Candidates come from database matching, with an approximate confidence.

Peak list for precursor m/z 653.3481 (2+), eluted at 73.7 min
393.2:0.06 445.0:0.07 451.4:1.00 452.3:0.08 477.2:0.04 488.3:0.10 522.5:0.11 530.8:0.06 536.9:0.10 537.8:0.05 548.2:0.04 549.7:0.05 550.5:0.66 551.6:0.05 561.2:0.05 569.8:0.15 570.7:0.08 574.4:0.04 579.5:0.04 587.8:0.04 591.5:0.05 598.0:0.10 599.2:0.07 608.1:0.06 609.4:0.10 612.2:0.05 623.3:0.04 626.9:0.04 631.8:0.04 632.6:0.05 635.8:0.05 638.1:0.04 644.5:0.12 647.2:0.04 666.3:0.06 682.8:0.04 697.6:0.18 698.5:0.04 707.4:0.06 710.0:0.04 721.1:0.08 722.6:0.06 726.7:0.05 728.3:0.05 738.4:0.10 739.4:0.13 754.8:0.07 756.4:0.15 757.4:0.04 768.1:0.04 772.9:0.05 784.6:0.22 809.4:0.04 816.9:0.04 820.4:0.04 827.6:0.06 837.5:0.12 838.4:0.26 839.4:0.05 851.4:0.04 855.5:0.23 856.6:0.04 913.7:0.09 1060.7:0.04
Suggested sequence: MNFESFVK[+304.2071]
Confidence: 99%
Modified residues: a TMTpro tag on K8; Elemental formula: C54[13C]7H93N11[15N]2O16S; Calculated mass: 1304.6759 Da; Explained intensity: 60%; Cleavages seen: 6 of 7; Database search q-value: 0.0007; From protein: DNA mismatch repair protein Msh2 (MSH2, P43246); Position in protein: 83-90; Species: Homo sapiens; Measured neutral mass: 1304.682 Da
Annotated peaks: 393.2 is b3; 451.4 is y1; 452.3 is y1 isotope; 550.5 is y2; 551.6 is y2 isotope; 609.4 is b5; 644.5 is precursor-H2O 2+; 697.6 is y3; 698.5 is y3 isotope; 738.4 is b6-H2O; 739.4 is b6-NH3; 756.4 is b6; 757.4 is b6 isotope; 784.6 is y4; 837.5 is b7-H2O; 838.4 is b7-NH3; 839.4 is b7-NH3 isotope; 855.5 is b7; 856.6 is b7 isotope; 913.7 is y5; 1060.7 is y6

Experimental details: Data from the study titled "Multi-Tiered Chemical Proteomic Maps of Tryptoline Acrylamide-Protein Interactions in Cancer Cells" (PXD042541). The sample material stems from Homo sapiens. Conditions of this sample: strain: Ramos; material: cells. Proteins were cut into peptides with trypsin. These are CID spectra. Low-resolution MS/MS; allow 0.5 m/z on fragment masses.